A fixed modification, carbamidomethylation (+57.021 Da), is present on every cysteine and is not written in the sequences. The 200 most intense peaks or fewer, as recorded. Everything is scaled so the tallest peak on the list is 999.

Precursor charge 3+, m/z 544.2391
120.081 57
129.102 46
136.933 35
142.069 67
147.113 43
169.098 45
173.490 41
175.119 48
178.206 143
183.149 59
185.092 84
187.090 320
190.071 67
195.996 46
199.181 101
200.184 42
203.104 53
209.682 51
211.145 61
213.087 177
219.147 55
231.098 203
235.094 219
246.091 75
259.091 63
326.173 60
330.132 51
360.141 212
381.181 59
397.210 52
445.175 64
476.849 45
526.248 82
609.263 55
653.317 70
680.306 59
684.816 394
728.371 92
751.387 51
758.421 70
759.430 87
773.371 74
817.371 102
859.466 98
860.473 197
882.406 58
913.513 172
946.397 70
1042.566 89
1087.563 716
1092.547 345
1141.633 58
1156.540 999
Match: MMPDPLEHATGM[+15.9949]ER (prob. 0.99)
Monoisotopic mass: 1629.6949 Da
Precursor error: +0.3 ppm
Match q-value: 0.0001
Labelled peaks: 175.119 (y1); 235.094 (a2); 326.173 (internal DPL); 360.141 (b3); 609.263 (y5); 680.306 (y6); 684.816 (y12²⁺); 817.371 (y7); 882.406 (y8-CH4SO); 946.397 (y8); 1092.547 (y10-CH4SO); 1156.540 (y10)

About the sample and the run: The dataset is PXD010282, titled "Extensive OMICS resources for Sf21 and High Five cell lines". The study's record names Spodoptera frugiperda and Trichoplusia ni. Sample conditions: strain: High Five; material: cells; extract: tryptic peptides, high pH reversed-phase prefractionated; method: MaxQuant Andromeda peak list, HCD FTMS. Digested with trypsin. Fragments with a clear isotope pattern were recalculated as singly charged ions.